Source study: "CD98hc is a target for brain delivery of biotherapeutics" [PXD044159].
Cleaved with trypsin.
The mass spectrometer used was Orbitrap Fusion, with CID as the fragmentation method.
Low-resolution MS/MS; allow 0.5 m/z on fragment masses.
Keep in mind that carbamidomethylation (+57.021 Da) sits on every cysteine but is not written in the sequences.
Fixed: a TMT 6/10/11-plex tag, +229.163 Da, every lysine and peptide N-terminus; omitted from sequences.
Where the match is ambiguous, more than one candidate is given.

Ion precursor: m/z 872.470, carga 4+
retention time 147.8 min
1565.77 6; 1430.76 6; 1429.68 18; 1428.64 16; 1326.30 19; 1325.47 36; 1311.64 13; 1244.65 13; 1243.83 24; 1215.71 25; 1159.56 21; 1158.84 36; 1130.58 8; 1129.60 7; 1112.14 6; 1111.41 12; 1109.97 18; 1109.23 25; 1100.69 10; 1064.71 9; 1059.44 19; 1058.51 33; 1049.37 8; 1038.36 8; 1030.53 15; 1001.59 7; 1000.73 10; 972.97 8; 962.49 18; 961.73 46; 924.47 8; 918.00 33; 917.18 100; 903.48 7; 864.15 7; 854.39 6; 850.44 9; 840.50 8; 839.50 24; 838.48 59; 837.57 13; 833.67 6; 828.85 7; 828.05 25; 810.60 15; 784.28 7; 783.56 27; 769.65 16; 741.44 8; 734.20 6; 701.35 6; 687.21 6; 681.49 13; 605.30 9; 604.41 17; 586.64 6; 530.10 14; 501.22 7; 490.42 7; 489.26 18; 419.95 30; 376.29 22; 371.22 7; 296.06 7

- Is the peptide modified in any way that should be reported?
  The answer is no.

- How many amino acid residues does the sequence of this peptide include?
  29 amino acid residues.

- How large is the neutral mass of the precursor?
  Result 3485.851 Da; calc: (m/z − 1.00728) × 4.

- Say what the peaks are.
  376.29: y1 +K, 489.26: y2 +I, 604.41: y3 +D, 741.44: y4 +H, 371.22: y4(2+), 838.48: y5 +P, 419.95: y5(2+), 828.05: y13(2+), 961.73: y16(2+) +PAV, 687.21: y17(3+) +H, 810.60: y21(3+), 501.22: b3 +LGT, 701.35: b5 +AE, 1129.60: b9, 1428.64: b12 +IAD, 1565.77: b13 +H, 783.56: b13(2+), 917.18: b16(2+) +PAV, 1109.23: b20(2+), 1158.84: b21(2+) +V, 1243.83: b23(2+) +IG, 1325.47: b24(2+) +Y, 1064.71: b19-H2O(2+), 1058.51: y7 or b8, 490.42: y2 isotope, 605.30: y3 isotope, 839.50: y5 isotope

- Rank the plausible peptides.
  LGTAEIEDAIADHPAVPESAVIGYPHDIK [almost certain, 99%]

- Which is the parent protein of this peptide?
  Acetyl-coenzyme A synthetase 2-like, mitochondrial (ACSS1, Q9NUB1), residues 560 to 588.

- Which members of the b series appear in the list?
  b3, b5, b9, b12, b13, b16, b20, b21, b23 and b24.